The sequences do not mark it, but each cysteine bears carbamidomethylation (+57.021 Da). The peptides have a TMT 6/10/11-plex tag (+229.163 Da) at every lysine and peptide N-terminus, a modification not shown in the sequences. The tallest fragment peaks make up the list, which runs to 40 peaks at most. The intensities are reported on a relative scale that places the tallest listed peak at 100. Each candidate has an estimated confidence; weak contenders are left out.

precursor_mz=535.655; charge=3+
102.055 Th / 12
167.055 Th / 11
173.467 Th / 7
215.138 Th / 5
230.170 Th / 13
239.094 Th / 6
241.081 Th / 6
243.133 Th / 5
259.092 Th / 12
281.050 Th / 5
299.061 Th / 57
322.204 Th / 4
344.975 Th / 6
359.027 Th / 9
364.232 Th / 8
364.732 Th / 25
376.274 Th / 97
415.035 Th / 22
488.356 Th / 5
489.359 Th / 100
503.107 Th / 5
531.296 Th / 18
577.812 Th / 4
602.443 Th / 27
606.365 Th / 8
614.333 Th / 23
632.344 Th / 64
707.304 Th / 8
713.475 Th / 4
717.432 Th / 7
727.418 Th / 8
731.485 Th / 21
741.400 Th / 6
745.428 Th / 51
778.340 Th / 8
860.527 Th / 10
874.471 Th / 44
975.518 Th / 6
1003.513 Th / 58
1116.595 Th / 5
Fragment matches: y1 at 376.274, y2 at 489.359, y3 at 602.443, y4 at 731.485, y5 at 860.527, b3 at 531.296, b4 at 632.344, b5 at 745.428, b6 at 874.471, b7 at 1003.513, b8 at 1116.595, y4-H2O at 713.475, b4-H2O at 614.333, b5-H2O at 727.418, a5 at 717.432, a7 at 975.518, internal TL at 215.138, internal EE-H2O at 241.081, internal LE at 243.133, internal EE at 259.092, imm(E) at 102.055, tag ion at 230.170
Sequences that fit: {"ATETLEELLK": "near certain, 99%"}
PTMs: only the fixed ones | Chemical formula: C66[13C]8H127N13[15N]2O23 | Calculated mass: 1603.9438 Da | Intensity explained: 75% | Source protein: Protein MLP1 homolog (MLP1, G0SA56) | Taxon: Chaetomium thermophilum

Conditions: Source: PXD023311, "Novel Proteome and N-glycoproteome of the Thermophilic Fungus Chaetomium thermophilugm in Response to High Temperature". The material is from Thermochaetoides thermophila. Experimental condition: strain: CGMCC 3.17990; material: mycelium; medium: CCM medium; time: 3 days growth; temperature: 30, 50 and 55 °C mixed in one TMT set; fraction: 13. Enzyme used for proteolysis: trypsin. Fragmentation: HCD; instrument: Q Exactive Plus.